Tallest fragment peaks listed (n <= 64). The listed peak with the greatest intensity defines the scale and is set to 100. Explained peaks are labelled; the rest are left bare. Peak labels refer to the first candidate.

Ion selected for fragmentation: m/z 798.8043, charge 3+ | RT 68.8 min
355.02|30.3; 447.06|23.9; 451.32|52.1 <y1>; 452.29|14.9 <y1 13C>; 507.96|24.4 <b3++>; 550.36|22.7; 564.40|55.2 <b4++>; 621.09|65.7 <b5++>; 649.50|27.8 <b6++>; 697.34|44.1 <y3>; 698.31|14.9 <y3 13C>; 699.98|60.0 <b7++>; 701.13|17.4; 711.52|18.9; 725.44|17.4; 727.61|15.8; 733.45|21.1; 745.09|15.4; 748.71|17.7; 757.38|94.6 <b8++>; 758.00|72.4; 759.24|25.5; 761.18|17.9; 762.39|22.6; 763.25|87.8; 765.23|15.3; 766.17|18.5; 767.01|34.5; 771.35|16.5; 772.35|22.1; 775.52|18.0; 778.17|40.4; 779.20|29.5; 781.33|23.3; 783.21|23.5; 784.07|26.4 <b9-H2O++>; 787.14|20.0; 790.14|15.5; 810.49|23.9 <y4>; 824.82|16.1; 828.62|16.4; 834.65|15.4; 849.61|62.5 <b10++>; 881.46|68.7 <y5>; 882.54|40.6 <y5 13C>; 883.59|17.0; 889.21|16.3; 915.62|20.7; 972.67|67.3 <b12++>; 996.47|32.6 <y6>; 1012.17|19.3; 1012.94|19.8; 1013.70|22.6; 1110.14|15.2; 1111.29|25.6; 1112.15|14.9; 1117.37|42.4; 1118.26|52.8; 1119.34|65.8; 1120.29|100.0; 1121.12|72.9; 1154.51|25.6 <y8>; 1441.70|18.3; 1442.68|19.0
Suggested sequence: (tmtpro)-K(tmtpro)YNILGTN(deam)AIMDK(tmtpro)
Match probability: 98%
PTMs: a TMTpro tag on the N-terminus, a TMTpro tag on K1, deamidation on N8 and a TMTpro tag on K13; Elemental formula: C89[13C]21H183N19[15N]6O30S; Precursor mass error: +4.2 ppm; Intensity explained: 38%; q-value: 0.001; Source protein: Heterogeneous nuclear ribonucleoprotein U-like protein 1 (HNRNPUL1, Q9BUJ2); Protein positions: 449-461; Order not shown by the fragments: K1-N3, M11-D12

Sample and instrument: Taxon: Homo sapiens. The digesting enzyme was trypsin. Peptides were fragmented with CID and the spectra were recorded on Orbitrap Eclipse. Fragment m/z values are accurate only to about 0.5.